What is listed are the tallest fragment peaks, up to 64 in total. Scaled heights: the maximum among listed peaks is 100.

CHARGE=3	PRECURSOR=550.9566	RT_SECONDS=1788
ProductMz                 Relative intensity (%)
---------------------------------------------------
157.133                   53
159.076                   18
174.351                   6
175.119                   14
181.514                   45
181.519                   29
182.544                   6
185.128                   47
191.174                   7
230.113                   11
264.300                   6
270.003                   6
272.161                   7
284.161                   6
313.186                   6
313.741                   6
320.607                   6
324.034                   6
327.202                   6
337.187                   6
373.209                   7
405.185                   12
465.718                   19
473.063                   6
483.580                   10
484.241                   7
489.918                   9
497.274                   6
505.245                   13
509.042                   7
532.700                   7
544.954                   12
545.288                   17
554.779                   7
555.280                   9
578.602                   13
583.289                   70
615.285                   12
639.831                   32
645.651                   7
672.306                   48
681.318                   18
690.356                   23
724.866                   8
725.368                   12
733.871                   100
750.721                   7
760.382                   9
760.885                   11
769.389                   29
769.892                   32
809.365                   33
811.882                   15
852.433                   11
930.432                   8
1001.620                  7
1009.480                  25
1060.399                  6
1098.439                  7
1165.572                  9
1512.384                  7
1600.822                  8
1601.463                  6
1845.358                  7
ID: LASTLGVSLHGPNNDR
Estimated probability: 0.99
Calculated mass: 1649.8485 Da | Precursor mass error: -0.3 ppm | Matched intensity: 66% | Backbone bonds with an ion: 11 of 15 | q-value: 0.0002 | Species: Chlamydomonas reinhardtii | Observed mass: 1649.848 Da | Order taken from the database: S8-L9, P12-D15
Peak labels: 157.133: a2; 159.076: int(AS); 175.119: y1; 185.128: b2; 272.161: b3; 373.209: b4; 405.185: y7^2; 505.245: y9^2; 544.954: parent-H2O^3; 545.288: parent-H2O^3+i; 554.779: y10^2; 555.280: y10^2+i; 583.289: y11^2; 615.285: y5; 639.831: y12^2; 672.306: y6; 690.356: y13^2; 724.866: y14-H2O^2; 725.368: y14-H2O^2+i; 733.871: y14^2; 760.382: y15-H2O^2; 760.885: y15-H2O^2+i; 769.389: y15^2; 769.892: y15^2+i; 809.365: y7; 1009.480: y9; 1165.572: y11

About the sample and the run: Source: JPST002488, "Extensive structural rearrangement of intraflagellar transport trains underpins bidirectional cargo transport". The origin of the sample is Chlamydomonas reinhardtii. Sample conditions: strain: CC-4422 (dhc1b-3, mt+); genotype: dhc1b-3 temperature-sensitive dynein-2 heavy chain mutant; material: cilia; treatment: 34 °C for 10 hours, in situ DSSO cross-linking; medium: Tris-acetate-phosphate (TAP); extract: DSSO cross-linked peptides, size exclusion chromatography fraction; fraction: SEC C4. The sample was digested using trypsin. Data acquired on Orbitrap Eclipse.